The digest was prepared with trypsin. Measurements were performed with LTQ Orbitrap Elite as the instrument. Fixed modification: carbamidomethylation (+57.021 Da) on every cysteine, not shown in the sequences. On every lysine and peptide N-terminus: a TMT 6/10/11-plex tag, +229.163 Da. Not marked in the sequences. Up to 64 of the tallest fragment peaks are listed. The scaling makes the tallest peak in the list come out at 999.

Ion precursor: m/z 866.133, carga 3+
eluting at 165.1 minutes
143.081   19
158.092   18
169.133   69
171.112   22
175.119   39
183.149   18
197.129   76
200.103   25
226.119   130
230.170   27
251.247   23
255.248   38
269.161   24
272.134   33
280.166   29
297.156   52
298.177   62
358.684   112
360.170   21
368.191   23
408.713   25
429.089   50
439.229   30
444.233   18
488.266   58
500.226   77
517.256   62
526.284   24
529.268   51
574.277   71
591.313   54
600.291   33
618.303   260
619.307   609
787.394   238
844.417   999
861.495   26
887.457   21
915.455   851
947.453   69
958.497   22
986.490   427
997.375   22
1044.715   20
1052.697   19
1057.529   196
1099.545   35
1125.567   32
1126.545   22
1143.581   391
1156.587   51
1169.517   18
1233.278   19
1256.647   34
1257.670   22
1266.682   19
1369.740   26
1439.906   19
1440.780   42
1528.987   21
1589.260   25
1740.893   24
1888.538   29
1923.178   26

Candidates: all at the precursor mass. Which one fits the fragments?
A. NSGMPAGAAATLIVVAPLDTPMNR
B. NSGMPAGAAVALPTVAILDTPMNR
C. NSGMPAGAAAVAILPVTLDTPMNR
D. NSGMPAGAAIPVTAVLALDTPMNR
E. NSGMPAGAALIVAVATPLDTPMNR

Answer C: NSGMPAGAAAVAILPVTLDTPMNR. b and y ions that find a matching peak: 10 for A, 11 for B, 15 for C, 9 for D and 9 for E.

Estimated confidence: 0.99
Fragment assignments: 143.081 (int. AA), 158.092 (y1-NH3), 169.133 (int. PV-CO), 171.112 (int. AV), 175.119 (y1), 197.129 (int. PV), 200.103 (int. AGA), 226.119 (int. PAG), 230.170 (tag ion), 272.134 (y2-NH3), 280.166 (int. PVT-H2O), 297.156 (int. PAGA), 298.177 (int. PVT), 368.191 (int. PAGAA), 439.229 (int. PAGAAA), 488.266 (b3), 500.226 (y4-NH3), 517.256 (y4), 526.284 (int. PVTLD), 591.313 (a4), 600.291 (y5-H2O), 618.303 (y5), 619.307 (b4), 787.394 (b6), 844.417 (b7), 887.457 (a8), 915.455 (b8), 947.453 (y8), 958.497 (a9), 986.490 (b9), 1057.529 (b10), 1125.567 (y10-H2O), 1126.545 (y10-NH3), 1143.581 (y10), 1156.587 (b11), 1369.740 (y12), 1440.780 (y13)